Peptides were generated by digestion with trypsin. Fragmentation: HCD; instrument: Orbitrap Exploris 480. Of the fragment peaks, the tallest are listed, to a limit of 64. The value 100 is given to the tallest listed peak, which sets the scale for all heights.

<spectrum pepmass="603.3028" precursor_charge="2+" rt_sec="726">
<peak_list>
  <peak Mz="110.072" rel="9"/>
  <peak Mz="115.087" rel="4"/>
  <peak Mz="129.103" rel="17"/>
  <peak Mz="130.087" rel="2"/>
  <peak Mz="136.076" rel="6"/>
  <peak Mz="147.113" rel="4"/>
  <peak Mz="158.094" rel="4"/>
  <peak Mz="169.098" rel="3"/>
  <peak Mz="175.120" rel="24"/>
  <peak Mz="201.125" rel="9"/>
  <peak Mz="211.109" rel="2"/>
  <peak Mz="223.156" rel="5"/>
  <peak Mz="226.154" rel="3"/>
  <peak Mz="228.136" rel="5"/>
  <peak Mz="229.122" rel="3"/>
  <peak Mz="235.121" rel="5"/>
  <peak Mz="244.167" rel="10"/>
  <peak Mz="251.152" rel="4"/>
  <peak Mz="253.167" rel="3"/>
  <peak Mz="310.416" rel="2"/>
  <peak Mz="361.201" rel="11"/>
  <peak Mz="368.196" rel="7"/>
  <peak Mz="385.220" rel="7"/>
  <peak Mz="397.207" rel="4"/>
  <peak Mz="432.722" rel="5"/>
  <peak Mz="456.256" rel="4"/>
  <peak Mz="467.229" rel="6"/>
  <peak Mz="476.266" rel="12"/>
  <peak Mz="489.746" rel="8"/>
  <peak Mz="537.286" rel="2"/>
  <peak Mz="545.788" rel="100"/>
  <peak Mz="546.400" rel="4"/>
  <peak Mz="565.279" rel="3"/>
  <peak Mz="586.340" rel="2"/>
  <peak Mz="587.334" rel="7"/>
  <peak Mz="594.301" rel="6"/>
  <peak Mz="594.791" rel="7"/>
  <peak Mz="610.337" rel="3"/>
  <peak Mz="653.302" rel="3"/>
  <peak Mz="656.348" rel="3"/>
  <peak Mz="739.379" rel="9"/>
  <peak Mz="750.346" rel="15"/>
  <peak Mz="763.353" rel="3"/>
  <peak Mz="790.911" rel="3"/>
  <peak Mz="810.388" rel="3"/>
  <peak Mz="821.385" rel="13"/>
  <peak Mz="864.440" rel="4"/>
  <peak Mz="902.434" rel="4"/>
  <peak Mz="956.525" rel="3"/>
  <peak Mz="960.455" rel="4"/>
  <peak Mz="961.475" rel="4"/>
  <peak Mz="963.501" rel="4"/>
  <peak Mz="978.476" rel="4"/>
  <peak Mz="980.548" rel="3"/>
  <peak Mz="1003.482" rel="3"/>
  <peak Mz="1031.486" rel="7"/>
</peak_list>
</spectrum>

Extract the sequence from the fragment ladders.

Precursor (2+) at m/z 603.3028: neutral mass 1204.591 Da.

The y ions, taken from the C-terminus, build up from water plus a proton (19.018):
y1 175.120: +156.102 = R
y3 467.229: +292.109 = a gap (could be E + Y, in either order)
y(n) 653.302: +186.073 = a gap (could be W, or A + D, or E + G, in either order)
y(n) 750.346: +97.044 = P
y(n) 821.385: +71.039 = A
Subtracting the last y ion from MH+: 384.21 = a gap, not read here

The b-ion series, read from the N-terminus, with a start of 1.007 (one proton):
b2 229.122: +228.115 = a gap (could be D + L/I, or E + V, in either order)
b3 385.220: +156.098 = R
b4 456.256: +71.036 = A
b6 610.337: +154.081 = a gap (could be G + P, in either order)
b7 739.379: +129.042 = E
b8 902.434: +163.055 = Y
b9 1031.486: +129.052 = E
Remainder from the last b ion to MH+ minus water: 156.10 = R

Given the precursor mass, the b ion at 610.337 and the y ion at 653.302 break bonds that are 57.03 apart: G

From these steps alone: {228.115}RAPGEYER.

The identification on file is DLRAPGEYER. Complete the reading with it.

228.115 = DL (calculated 228.111)
Whole peptide: calculated 1204.584 Da, measured 1204.591.

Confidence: near certain
Interpreted peaks: 175.120 [y1], 467.229 [y3], 653.302 [y5], 750.346 [y6], 821.385 [y7], 545.788 [y9(2+)], 229.122 [b2], 385.220 [b3], 456.256 [b4], 610.337 [b6], 739.379 [b7], 902.434 [b8], 1031.486 [b9], 158.094 [y1-NH3], 960.455 [y8-NH3], 211.109 [b2-H2O], 368.196 [b3-NH3], 201.125 [a2], 594.301 [prec-H2O(2+)], 594.791 [prec-NH3(2+)], 169.098 [AP internal], 136.076 [Imm-Y]